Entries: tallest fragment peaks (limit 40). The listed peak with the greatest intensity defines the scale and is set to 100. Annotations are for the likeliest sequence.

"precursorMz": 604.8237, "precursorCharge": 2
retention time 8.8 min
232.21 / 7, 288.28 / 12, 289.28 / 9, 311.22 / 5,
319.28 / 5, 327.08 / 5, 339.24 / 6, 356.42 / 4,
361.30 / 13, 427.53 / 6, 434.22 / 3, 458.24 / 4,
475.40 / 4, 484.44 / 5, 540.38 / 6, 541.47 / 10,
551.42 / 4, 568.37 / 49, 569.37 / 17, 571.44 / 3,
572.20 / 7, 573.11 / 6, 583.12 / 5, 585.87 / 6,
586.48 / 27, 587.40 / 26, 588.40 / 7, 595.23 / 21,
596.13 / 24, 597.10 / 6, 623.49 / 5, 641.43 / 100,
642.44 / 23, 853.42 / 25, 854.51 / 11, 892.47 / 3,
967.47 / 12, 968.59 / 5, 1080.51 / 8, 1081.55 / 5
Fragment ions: 232.21 -> y_2; 641.43 -> y_6; 853.42 -> y_8; 967.47 -> y_9; 484.44 -> y_9++; 1080.51 -> y_10; 568.37 -> b_5; 623.49 -> y_6-H2O; 339.24 -> b_3-NH3; 551.42 -> b_5-NH3; 540.38 -> a_5; 596.13 -> precursor-H2O++; 569.37 -> b_5 isotope; 642.44 -> y_6 isotope; 854.51 -> y_8 isotope; 968.59 -> y_9 isotope; 1081.55 -> y_10 isotope
Proposed peptides:
  KLNPDPTPNGR (99%)
Formula: C51H85N17O17; Calculated monoisotopic mass: 1207.6309 Da; Precursor mass error: +1.6 ppm; Share of listed intensity explained: 61%; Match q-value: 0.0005; Order taken from the database: P4-D5, P6-N9, G10-R11

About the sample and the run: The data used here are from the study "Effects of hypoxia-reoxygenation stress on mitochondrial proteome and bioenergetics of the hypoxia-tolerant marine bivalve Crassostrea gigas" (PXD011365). Source organism: Magallana gigas. Proteolytic enzyme: trypsin. MS2 fragmentation method: CID. Fragments were measured at unit resolution, so match them within 0.5 m/z.